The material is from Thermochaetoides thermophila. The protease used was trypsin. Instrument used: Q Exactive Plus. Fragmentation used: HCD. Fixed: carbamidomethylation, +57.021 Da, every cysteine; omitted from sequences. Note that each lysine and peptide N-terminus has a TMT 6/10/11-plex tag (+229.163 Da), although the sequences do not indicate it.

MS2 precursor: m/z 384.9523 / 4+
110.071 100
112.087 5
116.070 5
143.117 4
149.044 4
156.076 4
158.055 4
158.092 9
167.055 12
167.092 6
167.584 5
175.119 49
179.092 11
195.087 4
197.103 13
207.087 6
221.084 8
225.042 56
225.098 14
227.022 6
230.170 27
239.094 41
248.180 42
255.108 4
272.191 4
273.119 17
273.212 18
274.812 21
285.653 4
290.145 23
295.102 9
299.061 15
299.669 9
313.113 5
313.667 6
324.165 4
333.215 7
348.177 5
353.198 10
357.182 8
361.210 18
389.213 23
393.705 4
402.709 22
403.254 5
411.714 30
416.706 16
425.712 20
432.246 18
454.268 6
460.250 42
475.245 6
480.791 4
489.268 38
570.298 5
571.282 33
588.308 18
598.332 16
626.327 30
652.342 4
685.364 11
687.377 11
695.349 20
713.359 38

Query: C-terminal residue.
Arginine, i.e. R.

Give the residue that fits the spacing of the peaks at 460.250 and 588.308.
The residue mass of glutamine (Q) is 128.059, which matches the gap of 128.058.

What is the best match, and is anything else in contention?
MAGHSHVQAVDR
Confidence in the match: confident

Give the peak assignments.
imm. H 110.071, y1 175.119, y4 460.250, b5 713.359, b3 489.268, y5-NH3 571.282, b4 626.327, whole tag 230.170, y2 290.145, y3 389.213, b5-H2O 695.349, b6^2+ 425.712, y5 588.308, b1 361.210, b2 432.246, y2-NH3 273.119, a4 598.332, b6-H2O^2+ 416.706, HS internal 225.098, HS-CO internal 197.103, a5 685.364, y6 687.377, y1-NH3 158.092, b5^2+ 357.182, a1 333.215, b4^2+ 313.667, b7^2+ 475.245, GH-CO internal 167.092, HS-H2O internal 207.087, imm. R-NH3 112.087, b5-H2O^2+ 348.177, y5-H2O 570.298, y5-H2O^2+ 285.653, SHV internal 324.165, GH internal 195.087

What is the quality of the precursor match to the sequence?
m/z (calc) = 384.9530; error = -1.9 ppm.

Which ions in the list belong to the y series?
y1, y2, y3, y4, y5 and y6.

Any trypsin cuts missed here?
None were missed.

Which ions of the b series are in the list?
b1, b2, b3, b4, b5, b6 and b7.